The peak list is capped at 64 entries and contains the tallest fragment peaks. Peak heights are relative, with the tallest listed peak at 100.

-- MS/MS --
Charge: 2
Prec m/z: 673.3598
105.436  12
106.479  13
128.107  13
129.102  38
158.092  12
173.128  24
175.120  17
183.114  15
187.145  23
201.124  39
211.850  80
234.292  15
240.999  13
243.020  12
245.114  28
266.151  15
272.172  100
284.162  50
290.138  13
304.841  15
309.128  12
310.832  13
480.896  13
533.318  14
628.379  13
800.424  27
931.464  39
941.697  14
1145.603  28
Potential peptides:
- VTTLMGDKVEPR: 99%
Elemental formula: C57H100N16O19S; Backbone bonds with an ion: 6 of 11; Species: Bacillus subtilis
Marked peaks: 272.172 -> y2, 284.162 -> b3-H2O, 931.464 -> y8, 201.124 -> b2, 1145.603 -> y10, 800.424 -> y7, 173.128 -> a2, 175.120 -> y1, 183.114 -> b2-H2O, 628.379 -> y5, 158.092 -> y1-NH3

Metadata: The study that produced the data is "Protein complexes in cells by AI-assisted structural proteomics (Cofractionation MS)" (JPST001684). In terms of species, the sample is from Bacillus subtilis subsp. subtilis str. 168. Experimental condition: strain: 168. Digestion protease: trypsin. Spectra were acquired on Q Exactive.